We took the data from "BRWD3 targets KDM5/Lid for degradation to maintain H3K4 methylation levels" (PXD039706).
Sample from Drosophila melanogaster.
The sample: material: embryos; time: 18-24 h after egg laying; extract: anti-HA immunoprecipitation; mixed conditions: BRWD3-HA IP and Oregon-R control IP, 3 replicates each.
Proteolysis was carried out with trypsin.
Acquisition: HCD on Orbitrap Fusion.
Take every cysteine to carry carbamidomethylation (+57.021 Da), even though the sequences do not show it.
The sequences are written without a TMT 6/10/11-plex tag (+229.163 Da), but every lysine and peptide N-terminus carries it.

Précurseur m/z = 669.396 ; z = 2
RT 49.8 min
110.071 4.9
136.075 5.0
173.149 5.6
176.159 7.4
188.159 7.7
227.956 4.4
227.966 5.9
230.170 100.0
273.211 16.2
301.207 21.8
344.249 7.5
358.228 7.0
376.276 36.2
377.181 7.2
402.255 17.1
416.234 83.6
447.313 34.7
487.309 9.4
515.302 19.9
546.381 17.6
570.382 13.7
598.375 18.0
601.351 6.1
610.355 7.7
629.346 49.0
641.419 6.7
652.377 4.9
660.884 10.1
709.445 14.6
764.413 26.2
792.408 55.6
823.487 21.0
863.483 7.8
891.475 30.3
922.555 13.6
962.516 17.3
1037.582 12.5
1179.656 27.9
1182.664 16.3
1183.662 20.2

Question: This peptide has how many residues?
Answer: 8 residues long.

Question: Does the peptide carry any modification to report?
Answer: No modifications to list.

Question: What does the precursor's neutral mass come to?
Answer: It comes to 1336.777 Da, via (m/z − 1.00728) × 2.

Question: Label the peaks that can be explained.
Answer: y1 +K 376.276; y2 +A 447.313; y3 +V 546.381; y4 +Y 709.445; y5 +N 823.487; y6 +V 922.555; y7 +D 1037.582; b1 +A 301.207; b2 +D 416.234; b3 +V 515.302; b4 +N 629.346; b5 +Y 792.408; b6 +V 891.475; b7 +A 962.516; a1 273.211; a3 487.309; a4 601.351; a5 764.413; a6 863.483; prec-NH3²⁺ 660.884; VNY internal 377.181; Imm-Y 136.075; whole tag 230.170

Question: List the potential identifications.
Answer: ADVNYVAK
How sure: firm, 99%
Alternatives: n/a

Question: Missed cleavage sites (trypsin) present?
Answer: No site was missed.

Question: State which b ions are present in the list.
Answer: b1, b2, b3, b4, b5, b6 and b7.

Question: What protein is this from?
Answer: Ankyrin (Ank, Q24241), residues 258 to 265.

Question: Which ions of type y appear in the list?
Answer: y1, y2, y3, y4, y5, y6 and y7.